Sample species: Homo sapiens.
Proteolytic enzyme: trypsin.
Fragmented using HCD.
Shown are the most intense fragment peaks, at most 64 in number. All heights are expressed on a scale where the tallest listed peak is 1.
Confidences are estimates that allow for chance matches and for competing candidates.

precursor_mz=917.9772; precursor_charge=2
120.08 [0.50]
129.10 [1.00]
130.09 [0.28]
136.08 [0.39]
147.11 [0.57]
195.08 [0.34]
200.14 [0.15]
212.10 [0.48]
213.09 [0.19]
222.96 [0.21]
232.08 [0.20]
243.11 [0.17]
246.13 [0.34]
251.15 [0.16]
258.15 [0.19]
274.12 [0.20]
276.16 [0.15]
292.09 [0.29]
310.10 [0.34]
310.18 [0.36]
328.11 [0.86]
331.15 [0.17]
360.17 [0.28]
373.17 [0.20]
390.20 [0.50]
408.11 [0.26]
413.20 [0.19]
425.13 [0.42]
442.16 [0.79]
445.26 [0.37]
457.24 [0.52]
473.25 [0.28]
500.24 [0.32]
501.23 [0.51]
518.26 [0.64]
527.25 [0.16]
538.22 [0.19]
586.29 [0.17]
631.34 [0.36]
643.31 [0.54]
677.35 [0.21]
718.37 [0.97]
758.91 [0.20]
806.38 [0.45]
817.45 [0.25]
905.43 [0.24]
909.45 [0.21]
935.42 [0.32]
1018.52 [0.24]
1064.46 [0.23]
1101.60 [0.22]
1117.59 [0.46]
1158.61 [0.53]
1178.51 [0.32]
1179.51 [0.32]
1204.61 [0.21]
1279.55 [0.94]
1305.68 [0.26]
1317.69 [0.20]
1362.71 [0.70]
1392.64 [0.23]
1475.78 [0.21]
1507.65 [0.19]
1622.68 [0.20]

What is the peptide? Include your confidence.
KAC[Carbamidomethyl]IGFGGNLVSIQNEK
Probability correct: 0.99
Close rivals: nothing close

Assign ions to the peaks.
y1-18 (129.10), y6 (718.37), y13 (1362.71), y4 (518.26), y1 (147.11), y11 (1158.61), y4-17 (501.23), y3 (390.20), Imm-F (120.08), b11 (1117.59), a4 (445.26), y5 (631.34), C[Carbamidomethyl]I-28 internal (246.13), y4-18 (500.24), b4 (473.25), y1-17 (130.09), b3 (360.17), y12 (1305.68), y7 (817.45), b10 (1018.52), b9 (905.43), y10 (1101.60), b6 (677.35), y14 (1475.78), b12 (1204.61), AC[Carbamidomethyl] internal (232.08), C[Carbamidomethyl]I internal (274.12), b13 (1317.69), y3-17 (373.17), y2-18 (258.15), QN internal (243.11), C[Carbamidomethyl]IG internal (331.15), y2 (276.16), b2 (200.14)

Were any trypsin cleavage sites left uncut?
The chain stayed uncut after K1, which makes 1.

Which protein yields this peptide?
Macrophage mannose receptor 1 (MRC1, P22897), residues 975 to 991.

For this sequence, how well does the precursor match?
The m/z should be 917.9776 in theory, so the error is -0.5 ppm.